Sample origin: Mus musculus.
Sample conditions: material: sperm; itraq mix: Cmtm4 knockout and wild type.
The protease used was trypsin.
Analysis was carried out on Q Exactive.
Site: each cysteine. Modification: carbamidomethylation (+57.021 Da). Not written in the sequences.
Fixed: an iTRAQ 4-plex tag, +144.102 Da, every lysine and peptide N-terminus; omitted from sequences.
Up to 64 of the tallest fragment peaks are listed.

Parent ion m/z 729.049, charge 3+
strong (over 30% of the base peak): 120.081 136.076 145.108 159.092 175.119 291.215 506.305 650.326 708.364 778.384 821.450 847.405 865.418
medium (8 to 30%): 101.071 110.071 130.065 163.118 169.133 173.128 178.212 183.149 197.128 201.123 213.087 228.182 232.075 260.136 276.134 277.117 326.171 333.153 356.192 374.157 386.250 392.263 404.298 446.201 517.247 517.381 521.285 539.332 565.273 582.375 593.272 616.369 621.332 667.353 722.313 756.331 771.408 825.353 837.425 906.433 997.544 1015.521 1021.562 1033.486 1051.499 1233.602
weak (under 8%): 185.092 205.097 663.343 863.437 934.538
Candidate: FTQEQSWLSLISDSQK
Match confidence: 0.99
Molecular formula: C92[13C]6H153N23[15N]2O31; Intensity explained: 54%; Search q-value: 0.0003; From protein: Ectonucleoside triphosphate diphosphohydrolase 1 (Entpd1, P55772); Location: 189-204; Protein's organism: Mus musculus; Order taken from the database: F1-Q3, S14-Q15
Explained peaks:
mz,ion
159.092,Imm-W
291.215,y1
708.364,y5
120.081,Imm-F
865.418,b6
821.450,y6
847.405,b6-H2O
506.305,y3
778.384,b5
650.326,b4
145.108,tag ion
1021.562,y8
201.123,internal LS
621.332,y4
1033.486,b7-H2O
1233.602,b9-H2O
101.071,Imm-Q
1051.499,b7
173.128,internal LS-CO
521.285,b3
837.425,a6
934.538,y7